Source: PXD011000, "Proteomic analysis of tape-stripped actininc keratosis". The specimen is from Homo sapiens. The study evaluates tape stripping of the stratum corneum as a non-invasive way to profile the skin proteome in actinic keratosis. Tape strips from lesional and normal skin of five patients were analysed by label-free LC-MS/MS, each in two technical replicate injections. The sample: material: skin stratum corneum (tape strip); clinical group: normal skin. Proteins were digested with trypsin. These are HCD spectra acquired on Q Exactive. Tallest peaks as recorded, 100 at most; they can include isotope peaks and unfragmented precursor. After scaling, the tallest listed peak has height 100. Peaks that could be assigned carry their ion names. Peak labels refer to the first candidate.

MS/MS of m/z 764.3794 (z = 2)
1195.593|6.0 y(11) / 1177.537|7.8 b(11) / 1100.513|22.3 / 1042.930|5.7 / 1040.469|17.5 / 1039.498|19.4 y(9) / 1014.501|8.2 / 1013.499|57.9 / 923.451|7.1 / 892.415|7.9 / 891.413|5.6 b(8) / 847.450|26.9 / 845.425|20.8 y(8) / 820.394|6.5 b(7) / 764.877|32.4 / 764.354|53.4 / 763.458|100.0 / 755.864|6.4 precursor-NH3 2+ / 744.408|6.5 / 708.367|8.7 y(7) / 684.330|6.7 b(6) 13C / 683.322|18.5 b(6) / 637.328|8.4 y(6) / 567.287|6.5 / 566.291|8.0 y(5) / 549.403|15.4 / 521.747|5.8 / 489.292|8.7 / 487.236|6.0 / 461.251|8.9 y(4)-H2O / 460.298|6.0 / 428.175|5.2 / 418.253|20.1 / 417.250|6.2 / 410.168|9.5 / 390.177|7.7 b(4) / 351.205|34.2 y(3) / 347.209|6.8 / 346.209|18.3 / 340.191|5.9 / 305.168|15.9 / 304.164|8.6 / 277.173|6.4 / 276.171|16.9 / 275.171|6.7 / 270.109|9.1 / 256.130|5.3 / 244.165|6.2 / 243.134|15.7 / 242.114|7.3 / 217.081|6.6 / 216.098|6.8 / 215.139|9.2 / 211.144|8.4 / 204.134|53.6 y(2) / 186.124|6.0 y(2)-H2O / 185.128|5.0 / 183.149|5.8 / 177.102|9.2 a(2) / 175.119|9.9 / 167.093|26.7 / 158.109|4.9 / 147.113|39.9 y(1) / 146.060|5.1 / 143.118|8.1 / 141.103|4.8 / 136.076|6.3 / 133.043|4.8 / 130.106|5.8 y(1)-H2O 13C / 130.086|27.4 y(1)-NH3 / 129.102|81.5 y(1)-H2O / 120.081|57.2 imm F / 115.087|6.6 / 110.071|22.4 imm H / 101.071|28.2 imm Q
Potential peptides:
1) FGQGVH(+57.02)HAASQFGK [90%]
Mods: carbamidomethylation on H6
Molecular formula: C68H98N22O19
Mass error: +4.2 ppm
Matched intensity: 42%
Source protein: Suprabasin (SBSN, Q6UWP8)
Protein positions: 350-363
Protein's organism: Homo sapiens
Observed mass: 1526.744 Da
Residues the ladder does not order: F1-Q3, S10-Q11